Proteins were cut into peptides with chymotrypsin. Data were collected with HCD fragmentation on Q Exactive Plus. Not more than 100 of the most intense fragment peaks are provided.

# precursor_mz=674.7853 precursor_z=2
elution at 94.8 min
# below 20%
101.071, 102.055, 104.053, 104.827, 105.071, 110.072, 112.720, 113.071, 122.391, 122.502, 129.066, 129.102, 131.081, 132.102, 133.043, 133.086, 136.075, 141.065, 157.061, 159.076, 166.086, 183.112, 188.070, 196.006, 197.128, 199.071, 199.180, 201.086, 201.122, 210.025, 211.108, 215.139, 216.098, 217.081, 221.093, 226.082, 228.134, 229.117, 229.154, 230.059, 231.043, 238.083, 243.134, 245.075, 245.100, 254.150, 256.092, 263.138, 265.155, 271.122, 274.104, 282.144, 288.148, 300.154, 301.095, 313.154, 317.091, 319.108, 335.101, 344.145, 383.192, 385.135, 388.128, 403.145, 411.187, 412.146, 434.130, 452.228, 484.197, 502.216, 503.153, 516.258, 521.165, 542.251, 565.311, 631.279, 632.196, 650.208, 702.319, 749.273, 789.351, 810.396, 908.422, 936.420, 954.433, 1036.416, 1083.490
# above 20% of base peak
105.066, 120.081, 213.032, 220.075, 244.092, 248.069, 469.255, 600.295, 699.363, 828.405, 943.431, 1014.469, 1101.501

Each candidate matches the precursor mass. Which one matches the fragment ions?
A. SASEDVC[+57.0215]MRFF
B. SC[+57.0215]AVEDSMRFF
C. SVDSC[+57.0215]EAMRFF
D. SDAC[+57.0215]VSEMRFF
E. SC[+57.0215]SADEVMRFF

E.

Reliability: 0.99
Fragment assignments: y9 at 1101.501, b2 at 248.069, y7 at 943.431, y6 at 828.405, y4 at 600.295, y8 at 1014.469, y5 at 699.363, F immonium at 120.081, a2 at 220.075, y3 at 469.255, SA-CO internal at 131.081, b3-H2O at 317.091, b3 at 335.101, y1 at 166.086, y2 at 313.154, b4-H2O at 388.128, b9 at 1036.416, SAD-H2O internal at 256.092, y6-H2O at 810.396, DE internal at 245.075, E immonium at 102.055, C(cam) immonium at 133.043, y9-H2O at 1083.490, y3-NH3 at 452.228, SA internal at 159.076, SADE internal at 403.145, DEV internal at 344.145, b5 at 521.165, SAD internal at 274.104, b5-H2O at 503.153, MR internal at 288.148, b6-H2O at 632.196, C[+57.0215]SA-H2O internal at 301.095, b2-H2O at 230.059, C[+57.0215]SAD internal at 434.130, C[+57.0215]SA internal at 319.108, M immonium at 104.053, EVMR internal at 516.258, y9-H2O++ at 542.251, EV-CO internal at 201.122, EV internal at 229.117, SA-H2O internal at 141.065, DE-CO internal at 217.081, b7 at 749.273, EV-H2O internal at 211.108, b6 at 650.208